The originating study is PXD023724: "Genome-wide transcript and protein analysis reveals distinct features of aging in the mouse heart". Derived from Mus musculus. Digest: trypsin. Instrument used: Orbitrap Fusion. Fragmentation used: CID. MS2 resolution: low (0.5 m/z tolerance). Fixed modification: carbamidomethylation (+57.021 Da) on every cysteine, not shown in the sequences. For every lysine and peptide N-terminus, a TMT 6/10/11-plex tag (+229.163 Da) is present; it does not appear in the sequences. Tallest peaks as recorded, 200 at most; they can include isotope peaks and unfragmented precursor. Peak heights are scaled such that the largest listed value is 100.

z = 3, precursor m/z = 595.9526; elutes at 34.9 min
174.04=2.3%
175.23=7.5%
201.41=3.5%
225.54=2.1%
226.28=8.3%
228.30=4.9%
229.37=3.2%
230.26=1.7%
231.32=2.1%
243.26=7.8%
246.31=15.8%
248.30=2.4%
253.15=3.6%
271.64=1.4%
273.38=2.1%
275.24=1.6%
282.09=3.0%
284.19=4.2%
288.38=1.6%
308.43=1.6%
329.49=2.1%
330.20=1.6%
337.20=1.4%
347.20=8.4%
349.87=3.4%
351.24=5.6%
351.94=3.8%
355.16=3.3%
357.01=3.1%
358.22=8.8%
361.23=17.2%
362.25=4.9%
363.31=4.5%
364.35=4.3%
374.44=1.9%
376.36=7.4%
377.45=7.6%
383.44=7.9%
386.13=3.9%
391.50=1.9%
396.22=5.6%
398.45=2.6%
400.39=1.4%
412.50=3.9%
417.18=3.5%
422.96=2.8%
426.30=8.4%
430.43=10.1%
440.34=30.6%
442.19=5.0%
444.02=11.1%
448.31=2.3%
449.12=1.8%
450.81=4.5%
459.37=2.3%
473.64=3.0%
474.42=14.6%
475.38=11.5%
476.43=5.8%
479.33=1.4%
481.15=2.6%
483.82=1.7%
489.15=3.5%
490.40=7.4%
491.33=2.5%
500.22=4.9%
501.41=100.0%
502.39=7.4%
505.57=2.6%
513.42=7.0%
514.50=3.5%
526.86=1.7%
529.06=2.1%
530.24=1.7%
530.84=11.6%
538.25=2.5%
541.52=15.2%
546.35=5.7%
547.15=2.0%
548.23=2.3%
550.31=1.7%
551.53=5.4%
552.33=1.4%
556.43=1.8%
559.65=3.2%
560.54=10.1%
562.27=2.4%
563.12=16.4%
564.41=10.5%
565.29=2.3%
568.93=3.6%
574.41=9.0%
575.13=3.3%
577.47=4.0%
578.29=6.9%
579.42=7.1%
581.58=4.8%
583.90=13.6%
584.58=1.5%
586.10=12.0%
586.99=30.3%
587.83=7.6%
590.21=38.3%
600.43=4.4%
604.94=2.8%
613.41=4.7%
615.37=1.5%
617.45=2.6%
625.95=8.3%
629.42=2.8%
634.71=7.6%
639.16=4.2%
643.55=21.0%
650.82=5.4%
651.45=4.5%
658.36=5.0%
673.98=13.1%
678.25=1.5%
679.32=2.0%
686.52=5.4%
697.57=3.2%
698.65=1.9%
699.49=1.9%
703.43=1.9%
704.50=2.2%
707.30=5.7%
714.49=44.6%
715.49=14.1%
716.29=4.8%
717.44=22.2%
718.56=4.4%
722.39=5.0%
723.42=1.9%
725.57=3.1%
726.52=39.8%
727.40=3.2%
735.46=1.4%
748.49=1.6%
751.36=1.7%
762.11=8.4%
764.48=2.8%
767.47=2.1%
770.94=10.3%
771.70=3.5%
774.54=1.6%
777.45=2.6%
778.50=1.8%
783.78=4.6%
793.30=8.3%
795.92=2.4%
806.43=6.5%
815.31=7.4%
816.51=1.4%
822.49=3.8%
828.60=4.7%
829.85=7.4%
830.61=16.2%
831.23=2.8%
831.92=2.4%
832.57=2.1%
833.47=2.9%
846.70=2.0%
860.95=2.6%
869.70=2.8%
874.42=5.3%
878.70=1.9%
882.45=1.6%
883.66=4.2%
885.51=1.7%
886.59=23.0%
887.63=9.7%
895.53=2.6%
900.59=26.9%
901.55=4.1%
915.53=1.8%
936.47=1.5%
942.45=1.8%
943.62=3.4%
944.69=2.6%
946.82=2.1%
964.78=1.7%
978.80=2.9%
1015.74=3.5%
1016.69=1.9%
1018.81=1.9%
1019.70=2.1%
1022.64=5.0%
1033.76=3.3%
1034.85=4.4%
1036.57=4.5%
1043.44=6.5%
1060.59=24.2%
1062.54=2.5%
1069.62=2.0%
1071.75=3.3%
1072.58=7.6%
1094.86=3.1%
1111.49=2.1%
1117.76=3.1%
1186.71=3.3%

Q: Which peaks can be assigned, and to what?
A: y1+ at 175.23 | y2+ at 246.31 | b2+ at 430.43 | y4+ at 440.34 | b6++ at 444.02 | b3+ at 501.41 | b3+ 13C at 502.39 | y8++ at 530.84 | prec-H2O+++ at 590.21 | y5+ at 600.43 | y10++ at 643.55 | b9++ at 673.98 | y6+ at 714.49 | y6+ 13C at 715.49 | b5+ at 726.52 | b5+ 13C at 727.40 | b11-H2O++ at 762.11 | b11++ at 770.94 | b6+ at 886.59 | b6+ 13C at 887.63 | y7+ at 900.59 | y7+ 13C at 901.55 | y8+ at 1060.59 | b7+ at 1072.58 | b8+ at 1186.71

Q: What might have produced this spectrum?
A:
* SIAPQCWNCGHAR, probability 99%

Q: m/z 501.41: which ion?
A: m/z 501.41 is labelled b3+, which refers to the first 3 residues (SIA), charge 1+.